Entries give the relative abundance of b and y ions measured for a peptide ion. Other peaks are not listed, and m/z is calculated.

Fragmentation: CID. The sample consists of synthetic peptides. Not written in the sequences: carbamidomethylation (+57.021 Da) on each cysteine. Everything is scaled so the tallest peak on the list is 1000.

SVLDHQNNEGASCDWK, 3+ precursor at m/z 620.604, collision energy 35
(187.108, 50)[b_2] (276.642, 30)[b_5 2+] (333.192, 100)[y_2] (348.145, 50)[y_5 2+] (383.663, 40)[y_6 2+]
(397.693, 20)[b_7 2+] (412.174, 40)[y_7 2+] (448.219, 20)[y_3] (454.715, 100)[b_8 2+] (476.695, 50)[y_8 2+]
(519.236, 880)[b_9 2+] (533.717, 50)[y_9 2+] (547.747, 180)[b_10 2+] (552.278, 20)[b_5] (583.265, 320)[b_11 2+]
(590.738, 50)[y_10 2+] (608.250, 310)[y_4] (654.767, 10)[y_11 2+] (680.336, 30)[b_6] (695.282, 510)[y_5]
(706.797, 20)[b_13 2+] (723.297, 50)[y_12 2+] (764.310, 80)[b_14 2+] (766.319, 160)[y_6] (780.810, 50)[y_13 2+]
(794.379, 80)[b_7] (823.340, 1000)[y_7] (837.352, 1000)[y_14 2+] (857.350, 50)[b_15 2+] (908.422, 40)[b_8]
(952.383, 100)[y_8] (1037.465, 50)[b_9] (1094.486, 10)[b_10] (1165.523, 10)[b_11]

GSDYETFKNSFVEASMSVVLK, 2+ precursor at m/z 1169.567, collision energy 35
(359.265, 79)[y_3] (423.151, 32)[b_4] (458.334, 63)[y_4] (531.797, 48)[y_10 2+] (545.366, 79)[y_5]
(552.194, 79)[b_5] (565.243, 48)[b_10 2+] (605.331, 95)[y_11 2+] (638.778, 32)[b_11 2+] (648.847, 32)[y_12 2+]
(653.241, 143)[b_6] (676.406, 127)[y_6] (688.312, 32)[b_12 2+] (705.869, 63)[y_13 2+] (752.833, 48)[b_13 2+]
(763.438, 175)[y_7] (769.916, 63)[y_14 2+] (788.352, 63)[b_14 2+] (800.310, 175)[b_7] (831.868, 95)[b_15 2+]
(834.475, 524)[y_8] (843.450, 111)[y_15 2+] (893.974, 270)[y_16 2+] (897.388, 95)[b_16 2+] (928.405, 111)[b_8]
(940.904, 127)[b_17 2+] (958.495, 159)[y_17 2+] (963.518, 381)[y_9] (990.438, 143)[b_18 2+] (1039.972, 1000)[b_19 2+]
(1042.448, 286)[b_9] (1062.586, 428)[y_10] (1096.514, 476)[b_20 2+] (1097.540, 286)[y_19 2+] (1129.480, 667)[b_10]
(1141.057, 270)[y_20 2+] (1209.655, 317)[y_11] (1276.548, 159)[b_11] (1296.687, 524)[y_12] (1375.616, 238)[b_12]
(1410.730, 984)[y_13] (1504.659, 206)[b_13] (1538.825, 508)[y_14] (1575.696, 111)[b_14] (1662.728, 95)[b_15]
(1685.893, 190)[y_15] (1786.941, 95)[y_16] (1793.769, 63)[b_16] (1880.801, 48)[b_17] (1915.983, 16)[y_17]
(1979.869, 95)[b_18]

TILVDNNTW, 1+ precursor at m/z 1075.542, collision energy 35
(328.223, 30)[b_3] (420.188, 10)[y_3] (427.292, 80)[b_4] (534.231, 90)[y_4] (542.318, 80)[b_5]
(649.258, 150)[y_5] (656.361, 80)[b_6] (748.326, 270)[y_6] (770.404, 210)[b_7] (861.410, 580)[y_7]
(871.452, 1000)[b_8]

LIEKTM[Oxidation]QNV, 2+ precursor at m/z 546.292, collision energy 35
(227.175, 270)[b_2] (232.129, 50)[y_2] (356.218, 70)[b_3] (360.188, 40)[y_3] (430.731, 30)[b_7 2+]
(433.208, 20)[y_7 2+] (484.313, 80)[b_4] (487.752, 680)[b_8 2+] (489.750, 50)[y_8 2+] (507.223, 90)[y_4]
(585.361, 30)[b_5] (608.271, 80)[y_5] (732.396, 70)[b_6] (736.366, 150)[y_6] (860.455, 140)[b_7]
(865.408, 1000)[y_7] (974.498, 20)[b_8]

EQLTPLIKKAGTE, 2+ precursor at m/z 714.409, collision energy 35
(258.108, 30)[b_2] (371.193, 40)[b_3] (472.240, 40)[b_4] (478.792, 210)[y_9 2+] (505.262, 120)[y_5]
(529.316, 50)[y_10 2+] (561.848, 20)[b_10 2+] (585.858, 100)[y_11 2+] (590.358, 20)[b_11 2+] (633.357, 220)[y_6]
(640.882, 80)[b_12 2+] (649.888, 70)[y_12 2+] (682.377, 20)[b_6] (746.441, 90)[y_7] (795.461, 40)[b_7]
(859.525, 40)[y_8] (956.578, 1000)[y_9] (1051.651, 30)[b_9] (1057.625, 170)[y_10] (1170.709, 80)[y_11]

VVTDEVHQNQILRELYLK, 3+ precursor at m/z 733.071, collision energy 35
(536.344, 20)[y_4] (544.261, 20)[b_5] (588.361, 10)[y_9 2+] (643.330, 20)[b_6] (645.382, 40)[y_10 2+]
(688.862, 20)[b_12 2+] (709.412, 90)[y_11 2+] (777.941, 210)[y_12 2+] (780.389, 20)[b_7] (827.475, 110)[y_13 2+]
(831.434, 30)[b_14 2+] (887.976, 10)[b_15 2+] (891.997, 100)[y_14 2+] (949.510, 130)[y_15 2+] (969.508, 90)[b_16 2+]
(1000.034, 1000)[y_16 2+] (1026.050, 90)[b_17 2+] (1049.568, 40)[y_17 2+]

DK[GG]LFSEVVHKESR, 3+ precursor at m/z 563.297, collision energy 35
(175.119, 10)[y_1] (262.151, 120)[y_2] (328.677, 70)[y_5 2+] (353.182, 10)[b_5 2+] (358.172, 120)[b_2]
(378.212, 30)[y_6 2+] (391.194, 40)[y_3] (417.703, 10)[b_6 2+] (427.746, 200)[y_7 2+] (471.256, 170)[b_3]
(492.267, 40)[y_8 2+] (516.772, 20)[b_8 2+] (519.289, 290)[y_4] (535.783, 350)[y_9 2+] (585.301, 20)[b_9 2+]
(609.317, 580)[y_10 2+] (618.325, 50)[b_4] (649.349, 30)[b_10 2+] (656.347, 120)[y_5] (665.859, 1000)[y_11 2+]
(705.357, 40)[b_5] (713.870, 120)[b_11 2+] (755.416, 40)[y_6] (757.386, 20)[b_12 2+] (786.928, 130)[y_12 2+]
(834.399, 30)[b_6] (854.484, 10)[y_7] (933.468, 20)[b_7] (1032.536, 20)[b_8] (1070.559, 20)[y_9]